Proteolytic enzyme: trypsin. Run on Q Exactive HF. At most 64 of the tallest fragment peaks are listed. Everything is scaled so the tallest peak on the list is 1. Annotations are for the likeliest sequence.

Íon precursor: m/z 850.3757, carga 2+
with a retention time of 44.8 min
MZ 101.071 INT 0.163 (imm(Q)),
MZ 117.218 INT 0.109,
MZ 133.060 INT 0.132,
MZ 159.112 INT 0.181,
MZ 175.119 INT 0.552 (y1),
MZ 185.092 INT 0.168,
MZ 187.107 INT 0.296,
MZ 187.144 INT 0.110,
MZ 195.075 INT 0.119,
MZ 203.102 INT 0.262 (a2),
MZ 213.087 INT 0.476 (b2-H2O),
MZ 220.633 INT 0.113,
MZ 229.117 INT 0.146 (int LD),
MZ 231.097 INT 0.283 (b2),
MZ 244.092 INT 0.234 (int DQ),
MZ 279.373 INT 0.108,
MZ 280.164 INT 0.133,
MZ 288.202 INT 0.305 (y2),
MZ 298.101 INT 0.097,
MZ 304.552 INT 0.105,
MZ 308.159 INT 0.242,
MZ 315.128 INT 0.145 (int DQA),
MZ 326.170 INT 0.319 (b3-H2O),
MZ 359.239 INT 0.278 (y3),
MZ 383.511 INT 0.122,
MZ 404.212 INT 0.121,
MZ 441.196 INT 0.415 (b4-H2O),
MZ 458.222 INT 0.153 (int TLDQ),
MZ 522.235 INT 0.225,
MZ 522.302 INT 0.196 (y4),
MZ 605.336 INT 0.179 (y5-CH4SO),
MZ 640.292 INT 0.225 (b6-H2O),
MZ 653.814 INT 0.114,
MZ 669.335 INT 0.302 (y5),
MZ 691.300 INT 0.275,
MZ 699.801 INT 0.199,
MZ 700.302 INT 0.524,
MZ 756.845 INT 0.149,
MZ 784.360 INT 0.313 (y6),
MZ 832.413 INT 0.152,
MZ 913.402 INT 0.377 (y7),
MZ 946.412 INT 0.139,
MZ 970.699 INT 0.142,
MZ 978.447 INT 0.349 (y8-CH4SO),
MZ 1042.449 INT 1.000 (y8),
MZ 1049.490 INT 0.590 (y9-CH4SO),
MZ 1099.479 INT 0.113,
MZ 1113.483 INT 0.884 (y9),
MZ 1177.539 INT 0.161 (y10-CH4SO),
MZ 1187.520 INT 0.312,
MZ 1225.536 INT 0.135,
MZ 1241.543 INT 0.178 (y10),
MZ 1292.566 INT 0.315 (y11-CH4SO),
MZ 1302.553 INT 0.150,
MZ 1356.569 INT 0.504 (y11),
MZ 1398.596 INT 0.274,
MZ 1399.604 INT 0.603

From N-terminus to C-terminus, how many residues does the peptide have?
The peptide is 14 residues long.

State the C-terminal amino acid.
That is arginine (R).

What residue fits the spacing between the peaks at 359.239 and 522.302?
Delta = 163.063; match: tyrosine (Y) (residue mass 163.063).

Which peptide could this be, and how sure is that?
ETLDQAEEDM[Oxidation]YALR
Estimated confidence: 99%

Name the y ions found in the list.
y1, y2, y3, y4, y5, y6, y7, y8, y9, y10 and y11.

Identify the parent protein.
Spectrin alpha chain, non-erythrocytic 1-like (LOC116308157, A0A6P8J9G7, Actinia tenebrosa), residues 2084 to 2097.

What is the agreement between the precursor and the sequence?
The m/z calculates to 850.3776, so the error is -2.3 ppm.